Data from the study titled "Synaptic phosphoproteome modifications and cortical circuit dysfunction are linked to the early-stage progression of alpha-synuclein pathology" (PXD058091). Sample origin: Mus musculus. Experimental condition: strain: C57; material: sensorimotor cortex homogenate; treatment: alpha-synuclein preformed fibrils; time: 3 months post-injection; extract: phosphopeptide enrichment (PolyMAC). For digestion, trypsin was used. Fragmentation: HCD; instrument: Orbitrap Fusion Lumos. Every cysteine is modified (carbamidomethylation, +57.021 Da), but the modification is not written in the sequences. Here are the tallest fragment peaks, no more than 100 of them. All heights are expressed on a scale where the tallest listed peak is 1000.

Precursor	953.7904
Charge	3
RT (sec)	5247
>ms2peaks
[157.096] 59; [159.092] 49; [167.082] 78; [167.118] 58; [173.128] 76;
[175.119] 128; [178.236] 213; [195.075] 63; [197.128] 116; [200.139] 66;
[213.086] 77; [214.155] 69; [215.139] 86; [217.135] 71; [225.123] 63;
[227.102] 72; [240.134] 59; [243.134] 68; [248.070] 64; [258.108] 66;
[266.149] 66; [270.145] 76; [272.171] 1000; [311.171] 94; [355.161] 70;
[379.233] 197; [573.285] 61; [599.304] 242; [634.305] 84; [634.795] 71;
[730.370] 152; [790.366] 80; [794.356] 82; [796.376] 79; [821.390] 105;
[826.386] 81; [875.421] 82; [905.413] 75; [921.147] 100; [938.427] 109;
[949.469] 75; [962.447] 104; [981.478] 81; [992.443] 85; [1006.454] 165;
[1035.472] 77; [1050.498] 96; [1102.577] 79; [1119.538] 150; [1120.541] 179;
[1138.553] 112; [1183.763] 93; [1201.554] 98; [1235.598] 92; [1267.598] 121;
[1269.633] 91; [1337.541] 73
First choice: NPVVHEFESVELSCIITDSQTSDPR
ID confidence: 90%
Modifications: only the fixed ones
Molecular formula: C121H191N33O45S
Monoisotopic mass: 2858.3393 Da
Precursor mass error: +3.5 ppm
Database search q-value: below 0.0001
Taxon: Mus musculus
Stretches of unproven order: N1-V3, V4-V10, L12-I15, S19-D23
Fragment annotation: y1 175.119, b2-NH3 195.075, y2 272.171, b3 311.171, b11++ 634.305, y7 790.366, y8 905.413, y9 1006.454, y10 1119.538, b10-H2O 1120.541, b10 1138.553, b11 1267.598